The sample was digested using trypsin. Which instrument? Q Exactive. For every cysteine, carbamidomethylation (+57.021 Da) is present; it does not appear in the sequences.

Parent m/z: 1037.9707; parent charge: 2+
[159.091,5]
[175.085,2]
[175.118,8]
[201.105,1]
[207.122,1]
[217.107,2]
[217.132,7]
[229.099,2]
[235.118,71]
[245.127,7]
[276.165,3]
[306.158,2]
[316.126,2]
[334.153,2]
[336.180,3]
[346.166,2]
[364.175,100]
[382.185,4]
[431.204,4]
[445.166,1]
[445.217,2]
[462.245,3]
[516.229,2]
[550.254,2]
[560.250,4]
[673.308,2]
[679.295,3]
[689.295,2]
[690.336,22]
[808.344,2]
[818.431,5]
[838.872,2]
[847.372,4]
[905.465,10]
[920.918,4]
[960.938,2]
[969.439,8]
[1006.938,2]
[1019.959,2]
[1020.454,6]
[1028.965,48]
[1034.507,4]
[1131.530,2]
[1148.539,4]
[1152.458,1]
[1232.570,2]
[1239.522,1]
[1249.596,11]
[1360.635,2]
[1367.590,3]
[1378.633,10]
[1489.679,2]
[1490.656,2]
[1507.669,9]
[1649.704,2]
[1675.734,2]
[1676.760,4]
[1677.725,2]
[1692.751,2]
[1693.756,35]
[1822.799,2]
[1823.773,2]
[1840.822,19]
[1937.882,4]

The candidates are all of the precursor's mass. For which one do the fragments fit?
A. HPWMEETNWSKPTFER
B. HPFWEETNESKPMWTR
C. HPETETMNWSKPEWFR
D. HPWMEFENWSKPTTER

It is B, HPFWEETNESKPMWTR. Matched fragment ions of the b and y series: 6 for A, 19 for B, 7 for C and 7 for D.

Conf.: 99%
Ion assignments: 364.175 b3-H2O, 235.118 b2, 1028.965 p-H2O²⁺, 1693.756 y13, 690.336 y5, 1840.822 y14, 1249.596 y10, 905.465 y7, 1378.633 y11, 1507.669 y12, 175.118 y1, 969.439 y15²⁺, 217.132 internal-PF-CO, 245.127 internal-PF, 159.091 imm W, 818.431 y6, 847.372 y13²⁺, 1148.539 y9, 382.185 b3, 431.204 internal-PFW, 1937.882 y15, 560.250 internal-PFWE, 920.918 y14²⁺, 1034.507 y8, 276.165 y2, 1367.590 b11-H2O, 462.245 y3, 679.295 b5-H2O, 306.158 internal-FW-CO, 217.107 b2-H2O, 334.153 internal-FW, 1490.656 y12-NH3, 316.126 internal-WE, 673.308 y5-NH3, 550.254 b4-H2O, 1823.773 y14-NH3, 808.344 b6-H2O, 1675.734 y13-H2O, 445.217 y3-NH3, 229.099 internal-PM, 1131.530 y9-NH3, 1822.799 y14-H2O, 1489.679 y12-H2O, 838.872 y13-NH3²⁺, 960.938 y15-NH3²⁺, 1232.570 y10-NH3, 1360.635 y11-H2O, 1152.458 b9-H2O, 207.122 a2, 201.105 internal-PM-CO